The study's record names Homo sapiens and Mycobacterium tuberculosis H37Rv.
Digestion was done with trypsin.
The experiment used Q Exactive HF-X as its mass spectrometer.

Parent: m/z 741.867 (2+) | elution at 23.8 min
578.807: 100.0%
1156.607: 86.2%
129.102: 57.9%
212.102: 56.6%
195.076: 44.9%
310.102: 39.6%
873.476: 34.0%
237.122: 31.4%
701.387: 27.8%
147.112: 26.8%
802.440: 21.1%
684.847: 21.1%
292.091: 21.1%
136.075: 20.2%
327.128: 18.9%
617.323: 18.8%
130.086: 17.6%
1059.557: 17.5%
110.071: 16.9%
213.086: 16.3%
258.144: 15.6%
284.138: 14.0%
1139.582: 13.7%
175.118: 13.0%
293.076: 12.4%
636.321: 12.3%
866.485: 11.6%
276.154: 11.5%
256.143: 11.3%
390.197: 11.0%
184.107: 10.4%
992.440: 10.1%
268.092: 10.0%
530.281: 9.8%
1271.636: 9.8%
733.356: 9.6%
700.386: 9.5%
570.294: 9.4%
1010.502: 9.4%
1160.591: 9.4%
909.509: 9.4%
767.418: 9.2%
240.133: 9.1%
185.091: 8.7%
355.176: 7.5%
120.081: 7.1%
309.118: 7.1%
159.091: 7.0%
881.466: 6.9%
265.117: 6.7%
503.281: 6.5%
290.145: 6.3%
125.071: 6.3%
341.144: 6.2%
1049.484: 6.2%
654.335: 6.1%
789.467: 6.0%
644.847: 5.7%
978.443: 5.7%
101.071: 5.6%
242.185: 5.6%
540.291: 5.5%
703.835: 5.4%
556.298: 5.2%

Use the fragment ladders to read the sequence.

At charge 2+, a precursor m/z of 741.867 gives a neutral mass of 1481.719 Da.

y ions, from the C-terminus, starting at water plus a proton (19.018):
y1 147.112: +128.094 = K
y2 276.154: +129.042 = E
y3 390.197: +114.043 = N
y4 503.281: +113.084 = L/I
y5 617.323: +114.042 = N
y6 802.440: +185.117 = K(+57.02)
y7 873.476: +71.036 = A
y8 1059.557: +186.081 = W
y9 1156.607: +97.050 = P
y10 1271.636: +115.029 = D
Difference between MH+ and the last y ion: 211.09 = a gap that may be N + P (this step gives no order)

b ladder from the N-terminus, baseline proton = 1.007:
b2 212.102: +211.095 = a gap that may be N + P (this step gives no order)
b3 327.128: +115.026 = D

Together the steps give {211.095}DPWAK(cam)NLNEK, with each open stretch written as its mass. I and L are not distinguished.

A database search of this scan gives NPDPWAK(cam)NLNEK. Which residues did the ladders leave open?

211.095: NP, 211.096 by calculation
The whole peptide comes to 1481.726 Da, against 1481.719 measured.

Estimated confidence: 90%
Annotated peaks: y1 = 147.112, y2 = 276.154, y3 = 390.197, y4 = 503.281, y5 = 617.323, y6 = 802.440, y7 = 873.476, y8 = 1059.557, y8++ = 530.281, y9 = 1156.607, y9++ = 578.807, y10 = 1271.636, y10++ = 636.321, y11++ = 684.847, b2 = 212.102, b3 = 327.128, y1-H2O = 129.102, y1-NH3 = 130.086, y2-H2O = 258.144, y9-NH3 = 1139.582, y9-NH3++ = 570.294, b2-NH3 = 195.076, b3-H2O = 309.118, b3-NH3 = 310.102, a2 = 184.107, parent-NH3++ = 733.356, internal PD-CO = 185.091, internal PD = 213.086, internal PW-CO = 256.143, internal PW = 284.138, internal PWA = 355.176, internal PWAK(cam) = 540.291, internal PWAK(cam)N = 654.335, internal PWAK(cam)NL = 767.418, imm W = 159.091